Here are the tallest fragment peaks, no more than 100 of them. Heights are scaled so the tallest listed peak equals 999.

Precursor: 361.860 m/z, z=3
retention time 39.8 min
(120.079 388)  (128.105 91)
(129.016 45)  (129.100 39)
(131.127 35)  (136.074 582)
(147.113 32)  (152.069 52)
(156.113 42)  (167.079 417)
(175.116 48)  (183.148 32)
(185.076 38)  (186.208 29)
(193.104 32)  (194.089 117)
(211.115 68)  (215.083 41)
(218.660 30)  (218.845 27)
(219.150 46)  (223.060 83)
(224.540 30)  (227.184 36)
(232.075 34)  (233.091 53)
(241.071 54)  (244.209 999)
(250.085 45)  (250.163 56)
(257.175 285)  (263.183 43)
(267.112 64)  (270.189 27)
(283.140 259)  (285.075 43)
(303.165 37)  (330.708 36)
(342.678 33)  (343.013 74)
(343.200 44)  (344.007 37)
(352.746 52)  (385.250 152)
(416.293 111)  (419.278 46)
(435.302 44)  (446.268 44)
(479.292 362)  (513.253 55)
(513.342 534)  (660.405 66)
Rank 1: EMYFPIRK
ID confidence: almost certain
Runners-up: n/a
PTMs: none; Bond coverage: 4 of 7; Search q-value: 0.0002; Residues whose order the peaks leave open: E1-Y3, I6-R7
Assigned peaks: 120.08 [immonium F]; 129.10 [y1-H2O]; 136.07 [immonium Y]; 147.11 [y1]; 233.09 [a2]; 257.18 [y4++]; 330.71 [y5++]; 416.29 [y3]; 513.34 [y4]; 660.41 [y5]

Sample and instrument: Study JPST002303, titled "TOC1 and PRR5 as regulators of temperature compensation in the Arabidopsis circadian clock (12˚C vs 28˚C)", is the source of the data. This one is from Arabidopsis thaliana. Digest: trypsin. Fragment spectra were generated by HCD and measured on Orbitrap Exploris 480.